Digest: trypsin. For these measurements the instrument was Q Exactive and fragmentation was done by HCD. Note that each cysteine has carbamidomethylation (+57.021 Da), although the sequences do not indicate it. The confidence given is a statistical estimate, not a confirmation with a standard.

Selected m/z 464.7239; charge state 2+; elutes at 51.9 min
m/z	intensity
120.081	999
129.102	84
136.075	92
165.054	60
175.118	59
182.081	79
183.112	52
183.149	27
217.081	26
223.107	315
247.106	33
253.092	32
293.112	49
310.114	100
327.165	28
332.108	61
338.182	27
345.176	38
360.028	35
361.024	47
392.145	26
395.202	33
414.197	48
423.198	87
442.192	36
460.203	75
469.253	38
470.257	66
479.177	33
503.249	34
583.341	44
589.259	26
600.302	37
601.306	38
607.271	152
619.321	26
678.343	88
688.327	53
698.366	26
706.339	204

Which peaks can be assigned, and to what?
120.081  imm F
223.107  y2
706.339  b6
607.271  b5
678.343  a6
460.203  b4
332.108  internal SED
688.327  b6-18
345.176  b3
442.192  b4-18
479.177  internal SEDF
327.165  b3-18
589.259  b5-18
392.145  internal EDF
217.081  internal SE

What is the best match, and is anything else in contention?
  KSEDFVFG: almost certain